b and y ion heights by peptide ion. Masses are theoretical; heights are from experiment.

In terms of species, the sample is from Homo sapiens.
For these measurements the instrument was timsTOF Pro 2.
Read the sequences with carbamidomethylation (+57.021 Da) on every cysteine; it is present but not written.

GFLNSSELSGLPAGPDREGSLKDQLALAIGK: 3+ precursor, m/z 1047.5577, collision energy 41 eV
(519.256, 617) b5;
(572.377, 147) y6;
(928.546, 999) y9;
(1018.560, 676) y20++;
(1103.613, 397) y22++;
(1105.552, 162) b11;
(1147.129, 382) y23++;
(1164.577, 543) b23++;
(1273.642, 617) b13;
(1355.224, 147) y27++;
(1469.269, 176) b29++

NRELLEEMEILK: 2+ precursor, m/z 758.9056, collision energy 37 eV
(502.324, 807) y4;
(513.278, 479) b4;
(633.364, 178) y5;
(755.405, 287) b6;
(884.447, 999) b7;
(1015.488, 150) b8;
(1144.530, 301) b9;
(1257.614, 137) b10;
(1370.698, 137) b11

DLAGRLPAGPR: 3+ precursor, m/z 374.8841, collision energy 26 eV
(229.118, 182) b2;
(249.145, 178) y5++;
(272.172, 131) y2;
(329.193, 202) y3;
(397.730, 276) b8++;
(400.230, 155) y4;
(412.248, 242) y8++;
(447.767, 326) y9++;
(497.283, 999) y5;
(504.309, 94) y10++;
(610.367, 161) y6;
(794.452, 340) b8

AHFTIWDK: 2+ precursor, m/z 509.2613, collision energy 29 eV
(262.140, 320) y2;
(356.172, 84) b3;
(448.219, 564) y3;
(457.219, 549) b4;
(561.303, 175) y4;
(570.303, 389) b5;
(662.351, 328) y5;
(809.419, 999) y6